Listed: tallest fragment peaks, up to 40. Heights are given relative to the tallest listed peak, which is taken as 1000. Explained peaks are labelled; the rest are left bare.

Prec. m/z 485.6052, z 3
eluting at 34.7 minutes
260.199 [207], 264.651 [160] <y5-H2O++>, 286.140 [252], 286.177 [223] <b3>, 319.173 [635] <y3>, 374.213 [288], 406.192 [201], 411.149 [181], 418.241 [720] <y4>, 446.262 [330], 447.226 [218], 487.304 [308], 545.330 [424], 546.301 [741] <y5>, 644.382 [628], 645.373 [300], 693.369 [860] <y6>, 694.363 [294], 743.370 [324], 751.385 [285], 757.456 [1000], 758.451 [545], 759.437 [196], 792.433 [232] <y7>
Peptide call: VVSLYTVFQVGSR
How sure: confident, 99%
Not ruled out: -
Modified residues: none; Molecular formula: C67H107N17O19; Precursor mass error: +0.6 ppm; Bond coverage: 6 of 12; Protein: Peptidase, M16 (Pitrilysin) family (MXAN_3712, Q1D625); Residues: 45-57; Precursor neutral mass: 1453.794 Da; Peptide ends: one end was not made by the enzyme; Stretches of unproven order: V1-S3, L4-T6, G11-R13

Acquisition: Sample: Myxococcus xanthus DK 1622. Sample details: strain: DK1622 background; material: cells. Proteolysis was carried out with trypsin. Fragmentation was carried out by HCD, with Orbitrap Exploris 480 as the instrument.